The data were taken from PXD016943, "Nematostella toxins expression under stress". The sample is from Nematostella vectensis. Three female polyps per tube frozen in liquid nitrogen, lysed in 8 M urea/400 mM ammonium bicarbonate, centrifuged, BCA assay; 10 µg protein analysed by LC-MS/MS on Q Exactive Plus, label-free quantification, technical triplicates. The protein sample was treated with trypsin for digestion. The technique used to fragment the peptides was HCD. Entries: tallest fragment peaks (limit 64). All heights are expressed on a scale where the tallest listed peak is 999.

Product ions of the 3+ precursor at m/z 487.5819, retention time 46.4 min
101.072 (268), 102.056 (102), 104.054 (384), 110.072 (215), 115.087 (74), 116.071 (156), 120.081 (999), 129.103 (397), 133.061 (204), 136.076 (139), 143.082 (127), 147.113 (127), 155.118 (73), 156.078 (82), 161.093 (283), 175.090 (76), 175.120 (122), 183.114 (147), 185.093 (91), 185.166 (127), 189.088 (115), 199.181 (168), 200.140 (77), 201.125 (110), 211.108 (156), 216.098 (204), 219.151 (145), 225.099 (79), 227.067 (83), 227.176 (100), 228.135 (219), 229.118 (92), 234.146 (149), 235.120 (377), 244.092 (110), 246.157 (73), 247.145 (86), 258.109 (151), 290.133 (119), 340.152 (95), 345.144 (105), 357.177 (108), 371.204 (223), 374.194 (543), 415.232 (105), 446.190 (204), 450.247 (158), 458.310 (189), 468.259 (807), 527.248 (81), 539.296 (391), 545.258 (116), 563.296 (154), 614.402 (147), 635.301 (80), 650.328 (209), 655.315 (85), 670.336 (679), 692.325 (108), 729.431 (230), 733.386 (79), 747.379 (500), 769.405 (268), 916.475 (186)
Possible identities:
1) TSQEVFVMAPHSK, 99%
PTMs: none
Formula: C64H101N17O20S
Precursor mass error: +7.5 ppm
Bond coverage: 10 of 12
Protein match: Vitellogenin (NEMVEDRAFT_v1g205229, A7S177)
Location: 1014-1026
Protein's organism: Nematostella vectensis
Order taken from the database: T1-S2, Q3-E4
Annotation: [(101.072, "Q immonium"), (102.056, "E immonium"), (104.054, "M immonium"), (110.072, "H immonium"), (120.081, "F immonium"), (129.103, "y1-H2O"), (147.113, "y1"), (161.093, "a2"), (189.088, "b2"), (201.125, "EV-CO internal"), (211.108, "EV-H2O internal"), (216.098, "SQ internal"), (219.151, "VF-CO internal"), (225.099, "HS internal"), (229.118, "EV internal"), (234.146, "y2"), (235.120, "PH internal"), (247.145, "VF internal"), (258.109, "QE internal"), (345.144, "SQE internal"), (357.177, "QEV internal"), (371.204, "y3"), (446.190, "b4"), (450.247, "y4-H2O"), (468.259, "y4"), (527.248, "b5-H2O"), (539.296, "y5"), (545.258, "b5"), (670.336, "y6"), (692.325, "b6"), (769.405, "y7"), (916.475, "y8")]